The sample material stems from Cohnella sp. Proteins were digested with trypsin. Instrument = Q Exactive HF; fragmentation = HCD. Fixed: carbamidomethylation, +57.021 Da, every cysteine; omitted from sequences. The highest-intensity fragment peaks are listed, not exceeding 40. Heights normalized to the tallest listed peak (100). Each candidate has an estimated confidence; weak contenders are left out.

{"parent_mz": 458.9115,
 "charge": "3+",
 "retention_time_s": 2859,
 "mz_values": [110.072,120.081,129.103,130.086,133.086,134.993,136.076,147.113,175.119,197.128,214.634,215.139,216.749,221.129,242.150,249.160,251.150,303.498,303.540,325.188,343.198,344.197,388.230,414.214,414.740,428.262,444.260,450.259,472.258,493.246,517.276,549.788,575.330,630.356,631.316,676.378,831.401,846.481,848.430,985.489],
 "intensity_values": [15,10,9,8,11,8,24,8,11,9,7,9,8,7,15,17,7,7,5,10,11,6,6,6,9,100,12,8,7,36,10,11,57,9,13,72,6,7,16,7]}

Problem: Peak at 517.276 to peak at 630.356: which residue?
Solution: Observed difference: 113.080. Matching residue: leucine or isoleucine (L/I). Residue mass: 113.084.

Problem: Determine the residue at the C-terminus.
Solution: R, that is, arginine.

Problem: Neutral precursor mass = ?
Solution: 1373.713 Da. Working: subtract the proton mass 1.00728 from the m/z, then multiply by 3.

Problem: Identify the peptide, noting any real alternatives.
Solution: IYLHW[Dioxidation]IENVR (prob. 90%)

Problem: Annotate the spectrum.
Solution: imm. H = 110.072; imm. Y = 136.076; y1 = 175.119; a2 = 249.160; y3 = 388.230; int(YLH) = 414.214; y7++ = 493.246; y4 = 517.276; y8++ = 549.788; y5 = 630.356; y9++ = 631.316; y6-NH3 = 831.401; y6 = 848.430; y7 = 985.489